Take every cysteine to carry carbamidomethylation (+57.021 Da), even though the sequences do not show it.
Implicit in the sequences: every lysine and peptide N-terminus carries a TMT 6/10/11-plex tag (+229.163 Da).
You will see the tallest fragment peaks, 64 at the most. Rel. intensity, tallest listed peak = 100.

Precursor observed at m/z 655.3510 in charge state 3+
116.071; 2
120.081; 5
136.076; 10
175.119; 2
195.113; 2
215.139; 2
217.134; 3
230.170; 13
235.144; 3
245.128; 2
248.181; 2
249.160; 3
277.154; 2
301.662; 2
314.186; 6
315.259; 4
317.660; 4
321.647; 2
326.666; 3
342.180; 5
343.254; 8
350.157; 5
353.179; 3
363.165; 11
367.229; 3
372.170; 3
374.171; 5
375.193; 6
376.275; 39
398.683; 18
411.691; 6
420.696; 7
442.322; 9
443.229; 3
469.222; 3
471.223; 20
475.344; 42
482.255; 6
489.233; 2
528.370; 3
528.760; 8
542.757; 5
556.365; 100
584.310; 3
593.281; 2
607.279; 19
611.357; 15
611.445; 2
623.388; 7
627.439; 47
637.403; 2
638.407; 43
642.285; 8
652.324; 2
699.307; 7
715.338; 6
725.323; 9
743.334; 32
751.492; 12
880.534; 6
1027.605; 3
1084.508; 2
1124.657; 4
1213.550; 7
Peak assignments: {"120.081": "immonium F", "136.076": "immonium Y", "195.113": "internal PP", "217.134": "internal PF-CO", "230.170": "tag ion", "245.128": "internal PF", "249.160": "internal IY-CO", "277.154": "internal IY", "321.647": "b(3)²⁺", "342.180": "internal PPF", "363.165": "b(4)-H2O²⁺", "367.229": "b(1)", "372.170": "b(4)²⁺", "374.171": "internal PFE", "376.275": "y(1)", "411.691": "b(5)-H2O²⁺", "420.696": "b(5)²⁺", "443.229": "internal TPPF", "469.222": "b(6)²⁺", "471.223": "internal PPFE", "475.344": "y(2)", "482.255": "b(2)", "542.757": "b(7)²⁺", "584.310": "internal PPFEI", "607.279": "b(8)²⁺", "611.357": "y(8)²⁺", "638.407": "y(3)", "642.285": "b(3)", "715.338": "a(4)", "725.323": "b(4)-H2O", "743.334": "b(4)", "751.492": "y(4)", "880.534": "y(5)", "1027.605": "y(6)", "1084.508": "b(7)", "1124.657": "y(7)", "1213.550": "b(8)"}
Proposed sequence: HDCTPPFEIYVK (confidence 99%)
Modifications: only the fixed ones | Formula: C85[13C]8H140N18[15N]2O24S | Matched intensity: 59% | Cleavages seen: 11 of 11 | Protein: Type I-C CRISPR-associated protein Cas7/Csd2 (cas7c, A0ABX6NI78) | Position in protein: 59-70 | Order taken from the database: none

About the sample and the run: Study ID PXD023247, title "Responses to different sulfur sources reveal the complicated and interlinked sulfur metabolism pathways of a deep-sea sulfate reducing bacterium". This one is from Oceanidesulfovibrio marinus. Experimental condition: run type: fraction series; strain: CS1; material: cells. Protease: trypsin. Instrument = Q Exactive Plus; fragmentation = HCD.